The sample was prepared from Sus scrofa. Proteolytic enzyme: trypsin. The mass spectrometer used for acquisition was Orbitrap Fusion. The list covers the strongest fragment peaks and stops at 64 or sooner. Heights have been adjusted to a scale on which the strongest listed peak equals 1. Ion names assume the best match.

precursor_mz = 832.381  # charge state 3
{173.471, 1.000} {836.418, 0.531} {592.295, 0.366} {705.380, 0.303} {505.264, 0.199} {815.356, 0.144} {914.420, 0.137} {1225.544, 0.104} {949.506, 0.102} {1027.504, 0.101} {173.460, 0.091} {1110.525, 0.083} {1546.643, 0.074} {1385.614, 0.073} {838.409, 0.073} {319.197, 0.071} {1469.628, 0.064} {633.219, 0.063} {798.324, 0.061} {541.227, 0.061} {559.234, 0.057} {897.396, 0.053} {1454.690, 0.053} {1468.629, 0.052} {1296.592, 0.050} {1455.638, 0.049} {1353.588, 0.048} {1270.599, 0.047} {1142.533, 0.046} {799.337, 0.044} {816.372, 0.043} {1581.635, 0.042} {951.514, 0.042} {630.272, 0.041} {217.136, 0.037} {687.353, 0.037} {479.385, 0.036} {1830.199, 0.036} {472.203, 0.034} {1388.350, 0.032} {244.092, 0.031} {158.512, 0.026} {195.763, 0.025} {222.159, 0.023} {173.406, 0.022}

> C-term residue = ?
Lysine [K].

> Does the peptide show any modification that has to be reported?
Yes. Modification entry: carboxymethylation on C16.

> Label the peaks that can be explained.
319.197 y3 +TAK | 505.264 y5 +GE | 592.295 y6 +S | 705.380 y7 +L | 836.418 y8 +M | 949.506 y9 +I | 1110.525 y10 +C[Carboxymethyl] | 1225.544 y11 +D | 1296.592 y12 +A | 1353.588 y13 +G | 1468.629 y14 +D | 559.234 b6 | 630.272 b7 +A | 815.356 b9 +NA | 914.420 b10 +V | 1027.504 b11 +L | 1142.533 b12 +D | 1270.599 b14 +GA | 1385.614 b15 +D | 1546.643 b16 +C[Carboxymethyl] | 541.227 b6-H2O | 798.324 b9-NH3 | 897.396 b10-NH3 | 244.092 internal-DGA | 1469.628 y14 iso1

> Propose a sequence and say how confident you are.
{"AEGSDVANAVLDGADC[Carboxymethyl]IMLSGETAK": "99%"}

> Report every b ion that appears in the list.
b6, b7, b9, b10, b11, b12, b14, b15 and b16.

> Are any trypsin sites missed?
There are none.